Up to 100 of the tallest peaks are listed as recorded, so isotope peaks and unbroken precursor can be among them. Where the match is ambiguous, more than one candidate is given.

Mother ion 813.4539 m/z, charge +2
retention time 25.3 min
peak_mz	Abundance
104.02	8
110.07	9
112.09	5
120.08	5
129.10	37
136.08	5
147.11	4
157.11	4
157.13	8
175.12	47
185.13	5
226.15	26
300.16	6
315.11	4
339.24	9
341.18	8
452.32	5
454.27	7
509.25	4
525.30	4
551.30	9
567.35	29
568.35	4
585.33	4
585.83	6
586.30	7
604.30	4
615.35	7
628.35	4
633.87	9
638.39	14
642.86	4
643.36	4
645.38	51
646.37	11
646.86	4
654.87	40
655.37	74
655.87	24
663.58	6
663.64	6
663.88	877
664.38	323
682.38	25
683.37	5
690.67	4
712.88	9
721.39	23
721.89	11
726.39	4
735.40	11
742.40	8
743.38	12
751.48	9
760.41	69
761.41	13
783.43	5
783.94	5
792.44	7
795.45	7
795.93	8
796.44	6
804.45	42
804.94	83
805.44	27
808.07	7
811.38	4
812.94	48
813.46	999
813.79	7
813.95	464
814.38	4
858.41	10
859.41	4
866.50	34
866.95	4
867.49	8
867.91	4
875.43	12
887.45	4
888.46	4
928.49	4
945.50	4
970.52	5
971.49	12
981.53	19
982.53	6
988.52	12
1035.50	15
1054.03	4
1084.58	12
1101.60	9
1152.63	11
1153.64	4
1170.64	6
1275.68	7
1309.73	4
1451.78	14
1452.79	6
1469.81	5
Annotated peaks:
mz,ion
175.12,y1 +R
645.38,y5
760.41,y6 +D
875.43,y7 +D
988.52,y8 +I
1101.60,y9 +L
551.30,y9^2
615.35,y10^2 +K
663.88,y11^2 +P
721.39,y12^2 +D
185.13,b2 +AI
300.16,b3 +D
525.30,b5 +PK
638.39,b6 +L
751.48,b7 +I
866.50,b8 +D
981.53,b9 +D
1451.78,b13
726.39,b13^2
157.11,y1-H2O
628.35,y5-NH3
742.40,y6-H2O
743.38,y6-NH3
858.41,y7-NH3
970.52,y8-H2O
971.49,y8-NH3
1084.58,y9-NH3
1309.73,y11-NH3
654.87,y11-H2O^2
655.37,y11-NH3^2
712.88,y12-NH3^2
157.13,a2
804.45,prec-H2O^2
804.94,prec-NH3^2
813.46,prec^2
226.15,internal PK
339.24,internal PKL
341.18,internal DPK
452.32,internal PKLI
454.27,internal IDPK
567.35,internal PKLID
682.38,internal PKLIDD
112.09,imm. R-NH3
568.35,internal PKLID iso1
655.87,y11-NH3^2 iso1
664.38,y11^2 iso1
721.89,y12^2 iso1
761.41,y6 iso1
805.44,prec-NH3^2 iso1
813.95,prec^2 iso1
859.41,y7-NH3 iso1
982.53,b9 iso1
1452.79,b13 iso1
Sequence: AIDPKLIDDLNSRR
Estimated confidence: 0.99
Calculated monoisotopic mass: 1624.8897 Da; Error: +2.2 ppm; Explained intensity: 91%; Bond coverage: 9 of 13; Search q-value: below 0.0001; Source protein: Carboxyl transferase (Amuc_0201, B2UM96); Protein positions: 2-15; Taxon: Akkermansia muciniphila; Neutral mass: 1624.893 Da

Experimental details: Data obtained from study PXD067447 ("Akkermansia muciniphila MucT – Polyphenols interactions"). Taxonomy: Akkermansia muciniphila ATCC BAA-835. Sample details: strain: MucT (ATCC BAA-835); material: cells; medium: basal medium; treatment: vehicle control; time: 21 h. Proteins were subjected to digestion with trypsin. Instrument = Orbitrap Exploris 480; fragmentation = HCD.